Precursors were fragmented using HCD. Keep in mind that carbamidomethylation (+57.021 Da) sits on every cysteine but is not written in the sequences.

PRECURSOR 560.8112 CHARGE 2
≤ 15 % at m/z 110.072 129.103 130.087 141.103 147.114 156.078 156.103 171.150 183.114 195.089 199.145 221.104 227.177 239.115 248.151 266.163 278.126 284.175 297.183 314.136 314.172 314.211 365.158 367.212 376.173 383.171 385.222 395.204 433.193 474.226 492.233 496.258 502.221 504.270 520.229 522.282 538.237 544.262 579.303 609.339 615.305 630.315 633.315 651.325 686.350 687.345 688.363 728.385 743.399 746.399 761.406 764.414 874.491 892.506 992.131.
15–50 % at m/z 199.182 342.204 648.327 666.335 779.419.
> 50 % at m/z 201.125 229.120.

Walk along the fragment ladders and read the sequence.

The neutral mass is 1119.608 Da for the 2+ precursor at m/z 560.8112.

y-ion ladder, read starting at the C-terminus, from H2O plus a proton (19.018):
y1 147.114: +128.096 = K
y2 284.175: +137.061 = H
y3 385.222: +101.047 = T
y4 522.282: +137.060 = H
y5 579.303: +57.021 = G
y6 666.335: +87.032 = S
y7 779.419: +113.084 = L/I
y8 892.506: +113.087 = L/I
From the final y ion to the full peptide (MH+): 228.11 = a gap consistent with D + L/I, or E + V, or M + P

b fragments, read from the N-terminus, starting with one proton (1.007):
b2 229.120: +228.113 = a gap consistent with D + L/I, or E + V, or M + P
b3 342.204: +113.084 = L/I

Sequence with mass gaps: [228.113 Da]LLSGHTHK. L is written for L/I.

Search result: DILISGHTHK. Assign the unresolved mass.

- DI: calculated 228.111, observed 228.113
The whole peptide comes to 1119.604 Da, against 1119.608 measured.

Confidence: very high
Labelled peaks:
* 147.114 = y1 +K
* 284.175 = y2 +H
* 385.222 = y3 +T
* 522.282 = y4 +H
* 579.303 = y5 +G
* 666.335 = y6 +S
* 779.419 = y7 +I
* 892.506 = y8 +L
* 229.120 = b2 +DI
* 342.204 = b3 +L
* 129.103 = y1-H2O
* 130.087 = y1-NH3
* 266.163 = y2-H2O
* 367.212 = y3-H2O
* 504.270 = y4-H2O
* 648.327 = y6-H2O
* 761.406 = y7-H2O
* 874.491 = y8-H2O
* 201.125 = a2
* 314.211 = a3
* 195.089 = internal-GH
* 199.182 = internal-IL-CO
* 221.104 = internal-HT-H2O
* 227.177 = internal-IL
* 239.115 = internal-HT
* 376.173 = internal-HTH
* 383.171 = internal-SGHT
* 395.204 = internal-ISGH
* 110.072 = imm. H